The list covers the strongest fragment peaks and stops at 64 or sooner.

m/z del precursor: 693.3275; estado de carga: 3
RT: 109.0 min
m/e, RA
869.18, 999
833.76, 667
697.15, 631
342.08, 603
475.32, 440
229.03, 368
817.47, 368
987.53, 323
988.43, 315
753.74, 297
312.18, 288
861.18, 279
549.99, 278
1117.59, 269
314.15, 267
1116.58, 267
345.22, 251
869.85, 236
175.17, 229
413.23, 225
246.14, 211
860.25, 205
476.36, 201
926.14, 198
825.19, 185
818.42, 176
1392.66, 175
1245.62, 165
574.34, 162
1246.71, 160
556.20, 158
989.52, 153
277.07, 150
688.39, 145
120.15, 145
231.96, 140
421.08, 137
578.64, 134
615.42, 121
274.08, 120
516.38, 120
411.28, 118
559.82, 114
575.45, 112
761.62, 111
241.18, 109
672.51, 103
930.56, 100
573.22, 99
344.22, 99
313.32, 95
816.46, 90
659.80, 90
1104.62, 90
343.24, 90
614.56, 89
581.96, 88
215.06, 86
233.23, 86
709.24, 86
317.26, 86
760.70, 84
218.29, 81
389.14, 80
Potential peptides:
#1 [Formyl]-EALAC[Carbamidomethyl]LFEEGLENVYHR [fairly high, 90%]
Residues the ladder does not order: E1-A2
Peak assignments: immonium F (120.15), y1 (175.17), b2 (229.03), y2 (312.18), a3 (314.15), b3 (342.08), b4 (413.23), y3 (475.32), b5 (573.22), y4 (574.34), y5 (688.39), y11++ (697.15), y12++ (753.74), y6 (817.47), y6 isotope (818.42), y13++ (833.76), y14++ (869.18), y7 (930.56), y8 (987.53), y9 (1116.58), y10 (1245.62), y10 isotope (1246.71), y11 (1392.66)

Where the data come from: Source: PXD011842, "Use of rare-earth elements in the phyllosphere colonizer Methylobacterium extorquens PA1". The biological source of the sample is Methylorubrum extorquens PA1. Sample details: strain: PA1; material: bacterial cells. The digesting enzyme was trypsin. These are HCD spectra acquired on Orbitrap Fusion. Fragment tolerance: 0.5 m/z.